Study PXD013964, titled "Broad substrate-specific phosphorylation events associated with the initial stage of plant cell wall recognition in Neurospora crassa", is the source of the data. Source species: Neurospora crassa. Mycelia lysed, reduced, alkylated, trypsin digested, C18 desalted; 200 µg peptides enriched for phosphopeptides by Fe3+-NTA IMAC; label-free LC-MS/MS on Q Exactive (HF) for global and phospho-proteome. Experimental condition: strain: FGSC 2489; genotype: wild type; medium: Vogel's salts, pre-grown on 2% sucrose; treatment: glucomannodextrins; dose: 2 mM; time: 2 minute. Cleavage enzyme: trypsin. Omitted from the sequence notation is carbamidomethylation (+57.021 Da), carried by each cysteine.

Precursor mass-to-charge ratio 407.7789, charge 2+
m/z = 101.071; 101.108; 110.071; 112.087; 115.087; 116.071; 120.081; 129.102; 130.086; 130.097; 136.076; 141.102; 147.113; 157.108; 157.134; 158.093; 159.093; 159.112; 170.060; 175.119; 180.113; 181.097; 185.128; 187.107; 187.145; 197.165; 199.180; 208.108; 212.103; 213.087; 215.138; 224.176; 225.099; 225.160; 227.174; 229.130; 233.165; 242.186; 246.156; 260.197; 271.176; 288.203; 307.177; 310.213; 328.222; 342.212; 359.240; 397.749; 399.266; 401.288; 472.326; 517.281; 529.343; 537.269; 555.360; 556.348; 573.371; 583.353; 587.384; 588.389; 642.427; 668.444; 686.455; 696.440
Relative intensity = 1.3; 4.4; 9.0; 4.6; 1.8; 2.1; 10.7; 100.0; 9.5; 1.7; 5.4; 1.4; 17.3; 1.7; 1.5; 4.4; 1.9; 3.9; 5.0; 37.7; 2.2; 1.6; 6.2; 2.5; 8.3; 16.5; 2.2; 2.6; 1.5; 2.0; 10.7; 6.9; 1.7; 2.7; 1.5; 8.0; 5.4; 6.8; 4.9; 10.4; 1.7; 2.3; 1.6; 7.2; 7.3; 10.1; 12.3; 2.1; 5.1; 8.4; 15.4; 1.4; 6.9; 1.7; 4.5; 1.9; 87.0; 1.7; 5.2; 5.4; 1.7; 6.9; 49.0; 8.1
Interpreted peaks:
| m/z | ion |
|---|---|
| 175.119 | y1+ |
| 246.156 | y2+ |
| 359.240 | y3+ |
| 472.326 | y4+ |
| 573.371 | y5+ |
| 686.455 | y6+ |
| 242.186 | b2+ |
| 157.108 | y1-H2O+ |
| 158.093 | y1-NH3+ |
| 229.130 | y2-NH3+ |
| 342.212 | y3-NH3+ |
| 555.360 | y5-H2O+ |
| 556.348 | y5-NH3+ |
| 668.444 | y6-H2O+ |
| 224.176 | b2-H2O+ |
| 225.160 | b2-NH3+ |
| 101.108 | a1+ |
| 399.266 | precursor-NH3++ |
| 157.134 | internal-LA-CO |
| 185.128 | internal-LA |
| 187.145 | internal-LT-CO |
| 199.180 | internal-IL-CO |
| 215.138 | internal-LT |
| 227.174 | internal-IL |
| 310.213 | internal-LTI-H2O |
| 328.222 | internal-LTI |
| 112.087 | immonium R-NH3 |
Best hit: KLTILAR [good]
Formula: C37H71N11O9
Calculated monoisotopic mass: 813.5436 Da
Precursor mass error: -0.5 ppm
Explained intensity: 55%
Backbone bonds with an ion: 6 of 6